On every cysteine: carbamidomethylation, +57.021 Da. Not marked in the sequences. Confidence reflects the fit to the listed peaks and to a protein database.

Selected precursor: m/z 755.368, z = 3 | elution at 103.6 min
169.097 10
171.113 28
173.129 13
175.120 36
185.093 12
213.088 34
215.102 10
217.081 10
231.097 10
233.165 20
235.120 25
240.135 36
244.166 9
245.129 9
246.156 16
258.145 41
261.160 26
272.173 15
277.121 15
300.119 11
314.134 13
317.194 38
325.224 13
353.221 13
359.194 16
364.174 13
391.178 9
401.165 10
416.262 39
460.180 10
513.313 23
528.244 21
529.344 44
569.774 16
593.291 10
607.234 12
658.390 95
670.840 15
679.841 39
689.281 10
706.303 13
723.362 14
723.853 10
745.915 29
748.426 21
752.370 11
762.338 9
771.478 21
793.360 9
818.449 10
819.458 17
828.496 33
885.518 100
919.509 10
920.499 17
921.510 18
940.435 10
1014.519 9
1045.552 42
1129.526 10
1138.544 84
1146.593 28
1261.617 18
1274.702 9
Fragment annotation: 175.120 = y1, 185.093 = int SP, 213.088 = int PD, 215.102 = b2, 217.081 = int DT, 231.097 = int TE, 233.165 = int FL-CO, 246.156 = y2, 261.160 = int FL, 300.119 = int SPD, 314.134 = int PDT, 317.194 = y3, 401.165 = int SPDT, 416.262 = y4, 529.344 = y5, 658.390 = y6, 670.840 = y13-H2O++, 679.841 = y13++, 689.281 = b6-NH3, 706.303 = b6, 723.362 = y14++, 771.478 = y7, 828.496 = y8, 885.518 = y9, 1045.552 = y10, 1146.593 = y11, 1261.617 = y12
Plausible peptides:
1) VDTENFLSPDTCGGIELVAAR (99%)
Modified residues: only the fixed ones; Share of listed intensity explained: 54%; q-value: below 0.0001; Taxon: Bombyx mori; Precursor neutral mass: 2263.082 Da
Likely interfering peptide: GLSIPTFAESFPDK [z=2] - 171.113 = b2, 258.145 = b3, 359.194 = y3, 593.291 = y5, 1138.544 = y10

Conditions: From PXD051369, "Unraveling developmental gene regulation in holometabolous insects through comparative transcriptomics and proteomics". This sample is of Bombyx mori origin. Recorded for this sample: material: whole animal; time: pupa, day 3 post-pupation; stage: pupa. The protease here was trypsin. MS2 spectra: HCD, acquired on Orbitrap Exploris 480.